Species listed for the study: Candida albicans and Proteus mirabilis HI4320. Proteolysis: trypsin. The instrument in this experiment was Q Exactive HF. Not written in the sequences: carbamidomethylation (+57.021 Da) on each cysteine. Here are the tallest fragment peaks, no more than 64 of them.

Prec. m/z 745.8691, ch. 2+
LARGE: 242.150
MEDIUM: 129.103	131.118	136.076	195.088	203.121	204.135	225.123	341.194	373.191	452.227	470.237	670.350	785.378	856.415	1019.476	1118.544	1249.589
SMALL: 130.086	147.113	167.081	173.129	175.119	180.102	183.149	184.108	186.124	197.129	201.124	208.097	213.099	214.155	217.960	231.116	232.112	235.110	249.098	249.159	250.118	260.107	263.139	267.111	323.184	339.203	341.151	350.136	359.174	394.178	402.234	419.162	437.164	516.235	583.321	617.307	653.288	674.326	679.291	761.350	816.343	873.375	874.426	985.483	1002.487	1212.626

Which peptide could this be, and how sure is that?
{"IQMVYADSIEHGK": 0.99}

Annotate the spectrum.
147.113: y1
204.135: y2
341.194: y3
470.237: y4
583.321: y5
670.350: y6
785.378: y7
856.415: y8
1019.476: y9
1118.544: y10
1249.589: y11
242.150: b2
373.191: b3
129.103: y1-H2O
130.086: y1-NH3
186.124: y2-H2O
323.184: y3-H2O
452.227: y4-H2O
225.123: b2-NH3
617.307: b5-H2O
214.155: a2
173.129: int SI-CO
195.088: int HG
201.124: int SI
203.121: int MV-CO
231.116: int MV
232.112: int QM-CO
235.110: int YA
249.098: int EH-H2O
260.107: int QM
263.139: int VY
267.111: int EH
350.136: int YAD
359.174: int QMV
394.178: int MVY
437.164: int YADS
136.076: immonium Y

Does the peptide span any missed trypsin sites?
Zero.